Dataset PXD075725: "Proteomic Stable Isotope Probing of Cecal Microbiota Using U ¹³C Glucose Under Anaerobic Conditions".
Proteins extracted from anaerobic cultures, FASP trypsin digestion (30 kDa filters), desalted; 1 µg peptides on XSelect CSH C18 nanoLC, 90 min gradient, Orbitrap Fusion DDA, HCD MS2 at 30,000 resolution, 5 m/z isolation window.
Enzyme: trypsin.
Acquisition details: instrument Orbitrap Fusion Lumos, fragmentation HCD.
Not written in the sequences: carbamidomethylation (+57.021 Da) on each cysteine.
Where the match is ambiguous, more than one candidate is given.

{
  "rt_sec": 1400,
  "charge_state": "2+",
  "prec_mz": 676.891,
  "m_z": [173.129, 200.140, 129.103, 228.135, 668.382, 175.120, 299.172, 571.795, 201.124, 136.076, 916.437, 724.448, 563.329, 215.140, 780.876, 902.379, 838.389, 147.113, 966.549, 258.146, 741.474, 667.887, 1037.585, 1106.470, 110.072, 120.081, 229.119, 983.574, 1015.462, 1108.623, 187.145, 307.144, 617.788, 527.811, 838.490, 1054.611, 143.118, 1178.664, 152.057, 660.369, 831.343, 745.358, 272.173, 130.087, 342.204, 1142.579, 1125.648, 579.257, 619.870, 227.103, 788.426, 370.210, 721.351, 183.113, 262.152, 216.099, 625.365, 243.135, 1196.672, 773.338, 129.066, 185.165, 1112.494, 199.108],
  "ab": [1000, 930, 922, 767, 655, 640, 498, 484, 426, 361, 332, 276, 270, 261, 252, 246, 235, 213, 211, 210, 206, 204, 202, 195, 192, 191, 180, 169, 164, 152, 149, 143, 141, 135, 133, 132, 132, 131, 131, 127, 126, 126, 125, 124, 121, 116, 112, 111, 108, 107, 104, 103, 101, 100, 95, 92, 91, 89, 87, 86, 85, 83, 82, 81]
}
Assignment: NLAAGANPISLRR
How sure: 99%
Competing matches: none
Modified residues: none; Formula: C57H101N21O17; Monoisotopic mass: 1351.7684 Da; Cleavages seen: 6 of 12; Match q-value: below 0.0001; Order not shown by the fragments: G5-N7, P8-R12
Fragment annotation:
- 175.120: y1
- 741.474: y6
- 983.574: y9
- 1054.611: y10
- 527.811: y10(2+)
- 1125.648: y11
- 563.329: y11(2+)
- 619.870: y12(2+)
- 228.135: b2
- 299.172: b3
- 370.210: b4
- 1178.664: b12
- 724.448: y6-NH3
- 838.490: y7-NH3
- 966.549: y9-NH3
- 1037.585: y10-NH3
- 1108.623: y11-NH3
- 200.140: a2
- 667.887: p-H2O(2+)
- 668.382: p-NH3(2+)
- 129.066: internal AG
- 173.129: internal IS-CO
- 183.113: internal IS-H2O
- 201.124: internal IS